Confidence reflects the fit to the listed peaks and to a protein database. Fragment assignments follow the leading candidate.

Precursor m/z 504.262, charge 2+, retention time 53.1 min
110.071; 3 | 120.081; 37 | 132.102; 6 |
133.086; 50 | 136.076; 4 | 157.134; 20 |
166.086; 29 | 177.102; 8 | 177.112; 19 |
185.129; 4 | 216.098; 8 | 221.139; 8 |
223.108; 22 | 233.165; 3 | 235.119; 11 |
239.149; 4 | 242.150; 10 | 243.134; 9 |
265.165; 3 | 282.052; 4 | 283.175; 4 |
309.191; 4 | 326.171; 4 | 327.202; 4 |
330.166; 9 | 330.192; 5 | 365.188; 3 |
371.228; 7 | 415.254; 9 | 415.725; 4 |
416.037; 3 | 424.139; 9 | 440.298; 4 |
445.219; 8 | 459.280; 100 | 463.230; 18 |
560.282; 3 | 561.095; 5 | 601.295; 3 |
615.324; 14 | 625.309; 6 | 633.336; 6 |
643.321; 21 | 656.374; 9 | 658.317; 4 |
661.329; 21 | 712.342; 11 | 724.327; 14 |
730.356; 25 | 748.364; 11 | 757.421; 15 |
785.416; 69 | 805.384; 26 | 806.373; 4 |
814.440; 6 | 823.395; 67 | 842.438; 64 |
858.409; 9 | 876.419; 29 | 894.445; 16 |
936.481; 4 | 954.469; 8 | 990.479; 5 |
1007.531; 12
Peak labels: 166.086 -> y1+ | 223.108 -> y2+ | 724.327 -> y6+ | 823.395 -> y7+ | 936.481 -> y8+ | 185.129 -> b2+ | 440.298 -> b4+ | 656.374 -> b6+ | 785.416 -> b7+ | 842.438 -> b8+ | 805.384 -> y7-H2O+ | 806.373 -> y7-NH3+ | 157.134 -> a2+ | 757.421 -> a7+ | 814.440 -> a8+ | 120.081 -> imm F
Leading candidate: ALVRESEGF
How sure: 0.99
Modified residues: none
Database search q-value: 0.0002
Neutral mass: 1006.509 Da
Stretches of unproven order: E5-S6

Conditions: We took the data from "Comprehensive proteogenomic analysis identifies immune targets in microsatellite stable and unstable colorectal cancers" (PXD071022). This one is from Homo sapiens. Sample conditions: material: primary tumor tissue (colon); clinical group: gastrointestinal stromal tumor; extract: HLA class I peptides (W6/32 immunoprecipitation). Peptides analyzed as is, no protease digest. Data were collected on Orbitrap Ascend.